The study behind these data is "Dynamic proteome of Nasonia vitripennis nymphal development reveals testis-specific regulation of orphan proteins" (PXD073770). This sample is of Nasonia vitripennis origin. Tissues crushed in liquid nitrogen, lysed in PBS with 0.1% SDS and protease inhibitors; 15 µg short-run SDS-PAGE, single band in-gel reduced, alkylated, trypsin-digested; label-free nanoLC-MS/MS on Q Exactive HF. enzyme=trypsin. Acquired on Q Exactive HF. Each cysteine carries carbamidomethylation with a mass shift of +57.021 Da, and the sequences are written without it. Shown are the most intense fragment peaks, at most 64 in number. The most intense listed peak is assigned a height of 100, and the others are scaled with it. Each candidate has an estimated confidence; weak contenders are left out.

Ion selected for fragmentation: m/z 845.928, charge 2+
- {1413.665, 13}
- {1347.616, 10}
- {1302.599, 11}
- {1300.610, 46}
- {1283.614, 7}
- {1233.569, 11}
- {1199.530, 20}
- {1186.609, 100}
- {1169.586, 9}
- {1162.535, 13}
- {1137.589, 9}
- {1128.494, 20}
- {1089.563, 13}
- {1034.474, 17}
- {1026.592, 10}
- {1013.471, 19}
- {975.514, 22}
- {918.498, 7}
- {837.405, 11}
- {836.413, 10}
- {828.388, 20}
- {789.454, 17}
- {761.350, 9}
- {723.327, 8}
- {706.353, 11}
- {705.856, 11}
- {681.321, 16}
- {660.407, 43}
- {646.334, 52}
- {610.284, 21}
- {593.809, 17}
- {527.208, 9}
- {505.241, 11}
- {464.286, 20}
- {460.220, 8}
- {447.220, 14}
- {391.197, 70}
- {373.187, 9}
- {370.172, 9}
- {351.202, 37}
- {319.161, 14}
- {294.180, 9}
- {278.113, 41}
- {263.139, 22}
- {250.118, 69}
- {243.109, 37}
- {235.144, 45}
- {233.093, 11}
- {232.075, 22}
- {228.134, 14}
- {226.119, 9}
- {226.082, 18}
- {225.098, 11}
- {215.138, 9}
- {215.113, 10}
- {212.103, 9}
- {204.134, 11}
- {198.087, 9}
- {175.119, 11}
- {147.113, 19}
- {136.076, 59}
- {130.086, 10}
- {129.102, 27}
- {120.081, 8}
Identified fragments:
mz,ion
147.113,y1+
294.180,y2+
351.202,y3+
464.286,y4+
660.407,y6+
789.454,y7+
918.498,y8+
975.514,y9+
1089.563,y10+
1186.609,y11+
593.809,y11++
263.139,b2+
391.197,b3+
505.241,b4+
1128.494,b10+
129.102,y1-H2O+
130.086,y1-NH3+
1169.586,y11-NH3+
1283.614,y12-NH3+
705.856,y13-H2O++
706.353,y13-NH3++
373.187,b3-H2O+
235.144,a2+
837.405,prec-NH3++
212.103,internal NP
215.113,internal QN-CO
228.134,internal VQ
243.109,internal QN
527.208,internal PNGEE
120.081,immonium F
136.076,immonium Y
ID: YVQNPNGEEPVIGFK (firm)
Chemical formula: C77H115N19O24
Calculated monoisotopic mass: 1689.8362 Da
Matched intensity: 55%
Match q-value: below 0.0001
Protein: Contactin (A0A7M7Q6K3)
Precursor neutral mass: 1689.841 Da
Residues the ladder does not order: Y1-V2